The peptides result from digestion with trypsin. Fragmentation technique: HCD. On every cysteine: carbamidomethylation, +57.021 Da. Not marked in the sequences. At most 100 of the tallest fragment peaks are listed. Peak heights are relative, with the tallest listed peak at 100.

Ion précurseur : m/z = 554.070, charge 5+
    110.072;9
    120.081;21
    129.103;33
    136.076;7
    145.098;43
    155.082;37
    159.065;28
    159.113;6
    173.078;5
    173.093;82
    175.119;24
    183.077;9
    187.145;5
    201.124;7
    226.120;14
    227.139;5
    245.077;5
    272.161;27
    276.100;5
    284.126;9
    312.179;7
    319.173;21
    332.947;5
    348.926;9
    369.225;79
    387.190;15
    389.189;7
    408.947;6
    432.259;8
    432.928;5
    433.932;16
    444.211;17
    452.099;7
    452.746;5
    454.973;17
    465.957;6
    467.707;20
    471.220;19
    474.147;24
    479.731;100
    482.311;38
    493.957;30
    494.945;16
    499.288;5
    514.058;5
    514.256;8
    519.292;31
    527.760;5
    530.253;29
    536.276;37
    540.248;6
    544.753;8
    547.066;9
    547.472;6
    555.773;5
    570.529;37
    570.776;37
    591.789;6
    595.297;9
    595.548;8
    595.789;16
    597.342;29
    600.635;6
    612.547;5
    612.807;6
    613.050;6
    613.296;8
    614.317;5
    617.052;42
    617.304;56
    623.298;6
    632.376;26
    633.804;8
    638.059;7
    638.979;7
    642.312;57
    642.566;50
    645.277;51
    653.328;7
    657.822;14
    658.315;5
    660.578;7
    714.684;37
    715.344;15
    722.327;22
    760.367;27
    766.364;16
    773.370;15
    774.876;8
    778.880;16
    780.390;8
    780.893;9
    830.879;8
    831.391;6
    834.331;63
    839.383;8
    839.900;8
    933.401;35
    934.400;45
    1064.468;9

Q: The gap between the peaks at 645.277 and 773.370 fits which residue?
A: Observed 128.093, residue mass 128.095, matched to lysine (K).

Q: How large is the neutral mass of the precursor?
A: Taking the proton mass 1.00728 off the m/z and then multiplying by 5 gives 2765.314 Da.

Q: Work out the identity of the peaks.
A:
| m/z | ion |
|---|---|
| 175.119 | y1 |
| 312.179 | y2 |
| 530.253 | y4 |
| 645.277 | y5 |
| 773.370 | y6 |
| 387.190 | y6++ |
| 444.211 | y7++ |
| 479.731 | y8++ |
| 536.276 | y9++ |
| 657.822 | y11++ |
| 722.327 | y12++ |
| 778.880 | y13++ |
| 600.635 | y15+++ |
| 714.684 | y18+++ |
| 760.367 | y19+++ |
| 471.220 | y8-NH3++ |
| 527.760 | y9-NH3++ |
| 591.789 | y10-H2O++ |
| 183.077 | b2-H2O |
| 284.126 | b3-H2O |
| 1064.468 | b10-H2O |
| 653.328 | b12-H2O++ |
| 774.876 | b14-H2O++ |
| 839.383 | b15-H2O++ |
| 173.093 | a2 |
| 110.072 | immonium H |

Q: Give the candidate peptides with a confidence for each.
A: EATSVHDLNDKLENEIANKDSMHR [99%]

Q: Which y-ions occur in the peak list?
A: y1, y2, y4, y5, y6, y7, y8, y9, y11, y12, y13, y15, y18 and y19.

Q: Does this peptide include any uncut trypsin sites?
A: The sequence shows 2: after K11 and K19.

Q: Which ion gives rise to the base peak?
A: The ion at m/z 479.731 is y8++, corresponding to the last 8 residues (ANKDSMHR), charge 2+.

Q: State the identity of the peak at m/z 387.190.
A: The ion y6++ gives the peak at m/z 387.190; it corresponds to the last 6 residues (KDSMHR), charge 2+.